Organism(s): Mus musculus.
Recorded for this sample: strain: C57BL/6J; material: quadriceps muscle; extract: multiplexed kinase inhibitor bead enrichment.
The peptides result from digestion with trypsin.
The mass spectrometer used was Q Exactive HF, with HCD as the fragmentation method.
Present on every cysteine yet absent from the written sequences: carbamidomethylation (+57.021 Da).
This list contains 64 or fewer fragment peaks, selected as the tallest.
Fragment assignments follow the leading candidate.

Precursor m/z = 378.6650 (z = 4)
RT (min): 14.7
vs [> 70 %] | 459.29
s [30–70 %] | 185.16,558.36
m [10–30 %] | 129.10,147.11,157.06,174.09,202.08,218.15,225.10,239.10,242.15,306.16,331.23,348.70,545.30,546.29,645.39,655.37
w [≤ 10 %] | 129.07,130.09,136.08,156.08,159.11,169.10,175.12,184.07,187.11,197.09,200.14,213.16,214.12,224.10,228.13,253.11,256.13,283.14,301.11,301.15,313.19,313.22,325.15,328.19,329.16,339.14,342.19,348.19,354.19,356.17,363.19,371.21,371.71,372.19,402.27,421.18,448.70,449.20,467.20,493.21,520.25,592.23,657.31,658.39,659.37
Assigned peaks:
y1 175.12
b2 225.10
y2 306.16
y5(2+) 329.16
b3 339.14
y3 421.18
y7-18(2+) 448.70
b4 467.20
y4 520.25
y5 657.31
Top candidate: SHNQMQEHVDMR
Estimated confidence: fairly confident, 90%
Chemical formula: C59H94N22O21S2; Calculated monoisotopic mass: 1510.6405 Da; Explained intensity: 12%; Bond coverage: 8 of 11; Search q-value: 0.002; Protein's organism: Mus musculus; Measured neutral mass: 1510.631 Da